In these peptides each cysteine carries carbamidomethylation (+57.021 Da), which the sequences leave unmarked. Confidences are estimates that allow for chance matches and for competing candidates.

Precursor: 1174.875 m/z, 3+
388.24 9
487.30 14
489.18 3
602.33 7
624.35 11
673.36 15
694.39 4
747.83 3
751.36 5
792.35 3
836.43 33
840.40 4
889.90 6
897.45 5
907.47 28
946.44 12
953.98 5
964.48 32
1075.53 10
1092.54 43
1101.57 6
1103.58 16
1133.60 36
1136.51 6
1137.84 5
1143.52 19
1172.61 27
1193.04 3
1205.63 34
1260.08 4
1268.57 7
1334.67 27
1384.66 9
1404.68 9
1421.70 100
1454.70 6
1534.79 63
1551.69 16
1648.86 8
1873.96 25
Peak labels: y4 (388.24), y5 (487.30), y6 (602.33), y7 (673.36), y8 (836.43), y9 (964.48), y10 (1092.54), y11 (1205.63), y12 (1334.67), y13 (1421.70), y14 (1534.79), y17 (1873.96), y22++ (1260.08), b8 (751.36), b9 (907.47), b11 (1103.58), y10-NH3 (1075.53), y13-NH3 (1404.68), b12-H3PO4 (1172.61), b14-H3PO4 (1384.66), b15-H3PO4 (1551.69), PEGLAR internal (624.35)
Candidate: APDPEGLARPVS[Phospho]PDS[Phospho]PEIISELQQYADVAAAR
Reliability: 99%
Mods: phosphorylation on S12 and phosphorylation on S15 | Elemental formula: C146H234N40O57P2 | Intensity explained: 79% | Protein: Helicase ARIP4 (RAD54L2, Q9Y4B4) | Location: 1158-1189 | Species: Homo sapiens | Observed mass: 3521.603 Da | Stretches of unproven order: A1-A8, S12-S15, P16-I18, A29-R32

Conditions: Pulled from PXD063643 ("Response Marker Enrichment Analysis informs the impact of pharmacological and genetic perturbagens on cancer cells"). Sample origin: Homo sapiens. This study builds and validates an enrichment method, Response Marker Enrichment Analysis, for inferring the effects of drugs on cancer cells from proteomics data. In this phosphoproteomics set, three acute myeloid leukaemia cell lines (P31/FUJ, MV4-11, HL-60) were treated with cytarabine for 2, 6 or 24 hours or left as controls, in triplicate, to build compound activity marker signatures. Conditions of this sample: strain: P31/FUJ; material: acute myeloid leukaemia cell line cells; health: acute myeloid leukaemia; treatment: cytarabine; dose: 2 µM; time: 2 h; extract: phosphopeptide enrichment (TiO2). Cleavage enzyme: trypsin. MS used: Q Exactive.